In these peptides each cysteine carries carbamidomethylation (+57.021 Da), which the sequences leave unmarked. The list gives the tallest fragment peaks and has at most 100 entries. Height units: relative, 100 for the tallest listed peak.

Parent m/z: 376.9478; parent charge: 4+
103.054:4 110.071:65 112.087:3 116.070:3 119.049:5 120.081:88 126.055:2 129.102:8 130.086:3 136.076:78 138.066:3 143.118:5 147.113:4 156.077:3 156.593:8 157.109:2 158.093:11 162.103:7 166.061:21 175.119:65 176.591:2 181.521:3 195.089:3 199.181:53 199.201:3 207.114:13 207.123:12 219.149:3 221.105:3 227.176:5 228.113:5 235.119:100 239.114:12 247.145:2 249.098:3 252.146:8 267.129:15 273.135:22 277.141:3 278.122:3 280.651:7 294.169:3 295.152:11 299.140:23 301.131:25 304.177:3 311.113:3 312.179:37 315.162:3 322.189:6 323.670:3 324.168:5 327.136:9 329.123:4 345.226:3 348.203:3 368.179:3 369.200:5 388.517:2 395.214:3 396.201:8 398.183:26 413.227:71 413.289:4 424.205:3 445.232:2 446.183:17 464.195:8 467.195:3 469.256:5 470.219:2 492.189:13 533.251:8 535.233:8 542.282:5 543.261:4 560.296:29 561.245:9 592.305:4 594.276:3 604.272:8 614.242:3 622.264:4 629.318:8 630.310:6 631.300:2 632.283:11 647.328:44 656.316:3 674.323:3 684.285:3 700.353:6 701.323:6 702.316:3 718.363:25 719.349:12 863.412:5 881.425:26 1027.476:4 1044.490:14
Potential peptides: {"IIPHYYASFTHR": 0.99}
PTMs: none | Monoisotopic mass: 1503.7623 Da | Precursor mass error: -0.1 ppm | Bond coverage: 9 of 11 | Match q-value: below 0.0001 | Source protein: CRAL-TRIO domain-containing protein (TGME49_215160, A0A125YPS2) | Taxon: Toxoplasma gondii | Precursor neutral mass: 1503.762 Da
Matched peaks: 110.07 immonium H, 112.09 immonium R-NH3, 120.08 immonium F, 136.08 immonium Y, 156.59 y(2)(2+), 157.11 y(1)-H2O, 158.09 y(1)-NH3, 175.12 y(1), 199.18 a(2), 207.11 y(3)(2+), 207.12 int PH-CO, 221.11 int TH-H2O, 227.18 b(2), 235.12 int PH, 239.11 int TH, 273.14 int HY-CO, 280.65 y(4)(2+), 294.17 y(2)-H2O, 295.15 y(2)-NH3, 299.14 int YY-CO, 301.13 int HY, 312.18 y(2), 315.16 y(5)-H2O(2+), 324.17 y(5)(2+), 327.14 int YY, 348.20 int IPH, 395.21 y(3)-H2O, 396.20 y(3)-NH3, 398.18 int PHY, 413.23 y(3), 464.20 int HYY, 535.23 int HYYA, 542.28 y(4)-H2O, 560.30 y(4), 561.25 int PHYY, 629.32 y(5)-H2O, 632.28 int PHYYA, 647.33 y(5), 700.35 y(6)-H2O, 718.36 y(6), 863.41 y(7)-H2O, 881.43 y(7), 1044.49 y(8)

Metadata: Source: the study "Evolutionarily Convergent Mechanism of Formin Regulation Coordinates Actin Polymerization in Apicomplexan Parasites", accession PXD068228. The sample material stems from Toxoplasma gondii ME49. The sample: strain: ME49; extract: in-gel tryptic digest. The sample was digested using trypsin. Note that the instrument was Orbitrap Eclipse.